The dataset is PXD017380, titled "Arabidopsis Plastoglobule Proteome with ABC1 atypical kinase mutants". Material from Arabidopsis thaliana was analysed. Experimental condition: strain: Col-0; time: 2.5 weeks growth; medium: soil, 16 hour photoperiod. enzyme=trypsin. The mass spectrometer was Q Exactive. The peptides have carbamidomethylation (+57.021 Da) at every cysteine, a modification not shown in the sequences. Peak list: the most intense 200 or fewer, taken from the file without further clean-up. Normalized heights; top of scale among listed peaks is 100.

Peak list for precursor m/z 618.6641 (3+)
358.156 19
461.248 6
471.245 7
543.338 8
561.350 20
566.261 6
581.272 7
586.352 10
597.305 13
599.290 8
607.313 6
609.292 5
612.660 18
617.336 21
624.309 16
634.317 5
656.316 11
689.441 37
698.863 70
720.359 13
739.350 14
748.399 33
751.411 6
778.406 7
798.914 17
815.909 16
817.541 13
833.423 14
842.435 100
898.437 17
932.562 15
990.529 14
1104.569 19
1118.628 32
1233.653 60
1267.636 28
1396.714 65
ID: AVSTVYN(+0.98)GEDKPGFLKK
Certainty: 0.99
Modifications: deamidation on N7 | Precursor error: +7.2 ppm | Matched intensity: 61% | Bond coverage: 9 of 16 | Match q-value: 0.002 | Neutral mass: 1852.970 Da
Peak annotations: 612.660 = precursor-H2O³⁺, 689.441 = y6, 698.863 = y12²⁺, 748.399 = y13²⁺, 798.914 = y14²⁺, 817.541 = y7, 833.423 = y15-H2O²⁺, 842.435 = y15²⁺, 932.562 = y8, 1118.628 = y10, 1233.653 = y11, 1396.714 = y12